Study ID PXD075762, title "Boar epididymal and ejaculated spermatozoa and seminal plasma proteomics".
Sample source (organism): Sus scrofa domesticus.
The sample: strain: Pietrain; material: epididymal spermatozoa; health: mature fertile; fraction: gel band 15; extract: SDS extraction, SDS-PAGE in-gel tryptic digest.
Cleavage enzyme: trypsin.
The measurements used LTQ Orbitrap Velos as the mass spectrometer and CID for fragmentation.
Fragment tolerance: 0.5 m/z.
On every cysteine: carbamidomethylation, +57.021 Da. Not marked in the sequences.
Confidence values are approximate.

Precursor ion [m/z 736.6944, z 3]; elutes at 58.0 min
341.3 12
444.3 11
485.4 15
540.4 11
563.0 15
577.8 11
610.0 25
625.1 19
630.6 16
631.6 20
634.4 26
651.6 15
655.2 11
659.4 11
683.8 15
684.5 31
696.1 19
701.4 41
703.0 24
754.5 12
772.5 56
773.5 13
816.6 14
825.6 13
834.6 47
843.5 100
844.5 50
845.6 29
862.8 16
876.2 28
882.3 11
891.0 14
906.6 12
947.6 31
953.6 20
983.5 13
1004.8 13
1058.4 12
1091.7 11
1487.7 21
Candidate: AGYTDKVVIGM[Oxidation]DVAASEFYR (90%)
Mods: oxidation on M11; Monoisotopic mass: 2207.0569 Da; Explained intensity: 55%; Cleavages seen: 7 of 19; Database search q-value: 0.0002; Protein: phosphopyruvate hydratase (ENO1, A0A0B8RSY9); Species: Sus scrofa; Order taken from the database: A1-V8, M11-V13, S16-E17, F18-R20
Marked peaks:
341.3 12 unassigned
444.3 11 unassigned
485.4 15 y3
540.4 11 unassigned
563.0 15 unassigned
577.8 11 unassigned
610.0 25 unassigned
625.1 19 b12-18^2
630.6 16 unassigned
631.6 20 y11^2
634.4 26 unassigned
651.6 15 unassigned
655.2 11 unassigned
659.4 11 unassigned
683.8 15 unassigned
684.5 31 y5-17
696.1 19 unassigned
701.4 41 y5
703.0 24 unassigned
754.5 12 b15^2 or y6-18
772.5 56 y6
773.5 13 y6 iso1
816.6 14 b8-18
825.6 13 y7-18
834.6 47 b8
843.5 100 y7
844.5 50 y7 iso1
845.6 29 unassigned
862.8 16 b17^2
876.2 28 unassigned
882.3 11 unassigned
891.0 14 unassigned
906.6 12 unassigned
947.6 31 b9
953.6 20 unassigned
983.5 13 unassigned
1004.8 13 b10
1058.4 12 unassigned
1091.7 11 unassigned
1487.7 21 unassigned